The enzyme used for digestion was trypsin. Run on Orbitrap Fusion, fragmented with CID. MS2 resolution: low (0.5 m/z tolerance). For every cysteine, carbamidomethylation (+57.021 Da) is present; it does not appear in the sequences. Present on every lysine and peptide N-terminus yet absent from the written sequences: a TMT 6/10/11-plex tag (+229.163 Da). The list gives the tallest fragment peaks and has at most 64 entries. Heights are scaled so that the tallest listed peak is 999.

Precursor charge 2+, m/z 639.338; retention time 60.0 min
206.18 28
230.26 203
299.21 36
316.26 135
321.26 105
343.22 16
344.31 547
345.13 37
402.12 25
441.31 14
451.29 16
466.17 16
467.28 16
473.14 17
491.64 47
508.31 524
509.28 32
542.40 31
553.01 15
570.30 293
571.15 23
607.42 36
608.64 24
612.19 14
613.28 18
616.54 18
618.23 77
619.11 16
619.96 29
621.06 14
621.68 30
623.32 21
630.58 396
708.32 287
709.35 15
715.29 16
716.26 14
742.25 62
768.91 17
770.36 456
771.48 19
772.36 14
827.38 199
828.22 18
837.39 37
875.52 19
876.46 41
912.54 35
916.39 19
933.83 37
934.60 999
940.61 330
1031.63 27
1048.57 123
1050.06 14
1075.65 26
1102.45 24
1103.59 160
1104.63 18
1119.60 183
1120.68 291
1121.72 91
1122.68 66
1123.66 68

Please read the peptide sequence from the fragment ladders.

The neutral mass is 1276.661 Da for the 2+ precursor at m/z 639.338.

Reading from the C-terminal end, the y series starts at water plus a proton (19.018):
y? 451.29: +432.27 = a gap (residues unknown)
y? 508.31: +57.02 = G
y? 708.32: +200.01 = a gap, perhaps A + E, or L/I + S, or T + V
y? 837.39: +129.07 = E
y? 934.60: +97.21 = P
Intact peptide (MH+) less the final y ion: 343.07 = N with the terminal +229.16

b-ion series, N-terminus onward, starting at 1.007 (a proton):
b1 344.31: +343.30 = N with the terminal +229.16
b3 570.30: +225.99 = a gap, perhaps E + P, or L/I + L/I
b5 770.36: +200.06 = a gap, perhaps A + E, or L/I + S, or T + V
b6 827.38: +57.02 = G
b7 940.61: +113.23 = L/I
b8 1103.59: +162.98 = Y
Step from the last b ion to MH+ less water: 156.07 = R

Together the steps give NPE[200.06]GLYR, with each open stretch written as its mass. Each L may be isoleucine.

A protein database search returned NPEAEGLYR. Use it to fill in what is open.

The gap of 200.06 is AE, calculated 200.080.
The peptide's calculated mass is 1276.661 Da.

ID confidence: secure
Interpreted peaks: 316.26: a1 | 321.26: y2-NH3 | 344.31: b1 | 451.29: y3 | 508.31: y4 | 509.28: y4 M+1 | 542.40: a3 | 570.30: b3 | 571.15: b3 M+1 | 623.32: b4-H2O | 630.58: prec-H2O++ | 708.32: y6 | 709.35: y6 M+1 | 770.36: b5 | 771.48: b5 M+1 | 827.38: b6 | 828.22: b6 M+1 | 837.39: y7 | 912.54: a7 | 934.60: y8 | 940.61: b7 | 1075.65: a8 | 1103.59: b8 | 1104.63: b8 M+1